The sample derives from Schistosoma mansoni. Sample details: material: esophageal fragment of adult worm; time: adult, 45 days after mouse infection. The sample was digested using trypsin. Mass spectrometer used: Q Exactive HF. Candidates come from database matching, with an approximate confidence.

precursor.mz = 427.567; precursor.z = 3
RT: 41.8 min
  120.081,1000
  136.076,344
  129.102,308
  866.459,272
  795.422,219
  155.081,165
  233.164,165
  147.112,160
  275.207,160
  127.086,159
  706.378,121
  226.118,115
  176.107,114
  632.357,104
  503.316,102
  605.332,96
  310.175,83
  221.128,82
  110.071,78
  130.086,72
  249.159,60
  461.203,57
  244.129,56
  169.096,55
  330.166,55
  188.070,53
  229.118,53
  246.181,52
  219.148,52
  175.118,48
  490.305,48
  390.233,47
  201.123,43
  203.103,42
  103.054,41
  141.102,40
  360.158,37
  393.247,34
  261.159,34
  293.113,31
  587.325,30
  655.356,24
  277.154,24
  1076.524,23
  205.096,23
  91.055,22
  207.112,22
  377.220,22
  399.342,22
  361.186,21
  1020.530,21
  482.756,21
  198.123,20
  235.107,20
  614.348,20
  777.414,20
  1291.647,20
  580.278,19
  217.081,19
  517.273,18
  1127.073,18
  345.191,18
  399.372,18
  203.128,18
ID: LFGPAYEIDKK (prob. 99%)
Modifications: none
Monoisotopic mass: 1279.6812 Da
Share of listed intensity explained: 73%
Neutral mass: 1279.679 Da
Peaks accounted for:
120.081: immonium F
127.086: internal GP-CO
129.102: y1-H2O+
130.086: y1-NH3+
136.076: immonium Y
141.102: internal PA-CO
147.112: y1+
155.081: internal GP
169.096: internal PA
201.123: internal ID-CO
205.096: internal FG
207.112: internal AY-CO
226.118: internal GPA
229.118: internal ID
233.164: a2+
235.107: internal AY
244.129: internal DK
261.159: b2+
275.207: y2+
293.113: internal YE
390.233: y3+
461.203: internal PAYE
503.316: y4+
614.348: y5-H2O+
632.357: y5+
777.414: y6-H2O+
795.422: y6+
866.459: y7+
1020.530: y9+